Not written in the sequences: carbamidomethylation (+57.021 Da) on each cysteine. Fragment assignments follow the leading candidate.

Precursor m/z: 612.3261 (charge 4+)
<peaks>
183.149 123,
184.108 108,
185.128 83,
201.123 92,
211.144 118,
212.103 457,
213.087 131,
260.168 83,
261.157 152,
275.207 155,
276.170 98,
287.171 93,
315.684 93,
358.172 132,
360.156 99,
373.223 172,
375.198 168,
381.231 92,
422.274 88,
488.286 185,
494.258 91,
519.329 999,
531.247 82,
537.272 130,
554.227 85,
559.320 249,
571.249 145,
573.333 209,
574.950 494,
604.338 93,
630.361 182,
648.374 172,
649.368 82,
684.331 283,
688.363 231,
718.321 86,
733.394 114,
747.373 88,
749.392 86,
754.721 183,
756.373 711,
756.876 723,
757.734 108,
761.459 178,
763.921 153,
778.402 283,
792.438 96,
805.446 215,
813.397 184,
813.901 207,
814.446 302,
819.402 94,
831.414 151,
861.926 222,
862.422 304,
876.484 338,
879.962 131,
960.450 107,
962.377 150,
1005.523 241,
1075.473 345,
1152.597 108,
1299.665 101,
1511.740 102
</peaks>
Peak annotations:
261.16	y3 +GGK
375.20	y4 +N
488.29	y5 +L
559.32	y6 +A
688.36	y7 +E
819.40	y8 +M
754.72	y20^3
778.40	y21^3 +A
185.13	b2 +LA
960.45	b8
763.92	b13^2
814.45	b14^2 +T
879.96	b15^2 +M
358.17	y4-17
792.44	y15-18^2
805.45	b14-18^2
Putative peptide: LADLM[Oxidation]ERDRLLLATMEALNGGK
Reliability: fairly high, 90%
Other candidates: none
Elemental formula: C103H180N30O34S2; Precursor error: +1.4 ppm; Share of listed intensity explained: 22%; Bonds covered: 10 of 21; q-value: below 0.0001; Protein: Aldehyde dehydrogenase 1A1 (Aldh1a1, P24549); Protein's organism: Mus musculus

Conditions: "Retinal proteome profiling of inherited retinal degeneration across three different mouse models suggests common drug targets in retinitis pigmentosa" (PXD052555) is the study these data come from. Biological source: Mus musculus. Frozen retinas ground in liquid nitrogen, lysed in SDC buffer, reduced with TCEP, alkylated with chloroacetamide, digested with Lys-C and trypsin, desalted on C18; label-free DDA LC-MS/MS on Q Exactive, MaxQuant/MaxLFQ quantification. Sample conditions: material: retina; genotype: Pde6b rd10 homozygous; health: retinitis pigmentosa model; time: postnatal day 38; setting: dark rearing to postnatal day 28, then cyclic light rearing for 9 days; sex: female. The protease here was trypsin. Instrument = Q Exactive; fragmentation = HCD.